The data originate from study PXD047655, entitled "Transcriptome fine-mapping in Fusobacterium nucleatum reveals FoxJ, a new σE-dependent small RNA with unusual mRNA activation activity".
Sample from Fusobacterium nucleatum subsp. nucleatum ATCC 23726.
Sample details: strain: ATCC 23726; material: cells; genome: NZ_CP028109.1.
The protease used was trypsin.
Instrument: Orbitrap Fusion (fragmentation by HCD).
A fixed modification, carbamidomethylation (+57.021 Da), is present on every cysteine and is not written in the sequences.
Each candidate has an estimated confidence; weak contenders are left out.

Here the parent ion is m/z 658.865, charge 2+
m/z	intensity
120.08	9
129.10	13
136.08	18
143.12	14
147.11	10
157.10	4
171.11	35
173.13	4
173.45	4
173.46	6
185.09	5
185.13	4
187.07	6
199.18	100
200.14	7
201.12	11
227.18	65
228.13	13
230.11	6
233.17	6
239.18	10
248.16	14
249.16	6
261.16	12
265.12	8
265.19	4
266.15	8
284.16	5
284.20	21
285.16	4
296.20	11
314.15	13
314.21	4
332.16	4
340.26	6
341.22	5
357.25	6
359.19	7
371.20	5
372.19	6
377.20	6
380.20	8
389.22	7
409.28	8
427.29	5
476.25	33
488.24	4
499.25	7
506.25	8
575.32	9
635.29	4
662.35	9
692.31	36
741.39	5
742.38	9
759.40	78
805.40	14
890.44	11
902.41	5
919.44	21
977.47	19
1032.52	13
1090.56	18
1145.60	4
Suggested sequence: IIISMPSVSQNK 99%
Molecular formula: C57H101N15O18S; Theoretical neutral mass: 1315.7170 Da; Protein's organism: Fusobacterium nucleatum; Precursor neutral mass: 1315.715 Da; Order not fixed by the main ion series: none
Marked peaks: [(129.10, "y_1-H2O"), (147.11, "y_1"), (157.10, "internal PS-CO"), (173.13, "internal IS-CO"), (185.09, "internal PS"), (199.18, "a_2"), (201.12, "internal IS"), (227.18, "b_2"), (261.16, "y_2"), (266.15, "internal PSV-H2O"), (284.16, "internal PSV"), (296.20, "internal IIS-H2O"), (314.15, "internal ISM-H2O"), (314.21, "internal IIS"), (332.16, "internal ISM"), (340.26, "b_3"), (371.20, "y_7-H2O^2"), (372.19, "y_3-NH3"), (380.20, "y_7^2"), (389.22, "y_3"), (409.28, "b_4-H2O"), (427.29, "b_4"), (476.25, "y_4"), (499.25, "internal PSVSQ"), (575.32, "y_5"), (662.35, "y_6"), (741.39, "y_7-H2O"), (742.38, "y_7-NH3"), (759.40, "y_7"), (890.44, "y_8"), (977.47, "y_9"), (1090.56, "y_10")]
Probably co-isolated: VALLNIGEEETK/2 at m/z 658.36, with b_2 171.11, y_2 248.16, b_3 284.20, y_3 377.20, y_4 506.25, y_5 635.29, y_6 692.31, y_7 805.40, y_8 919.44, y_9 1032.52, y_10 1145.60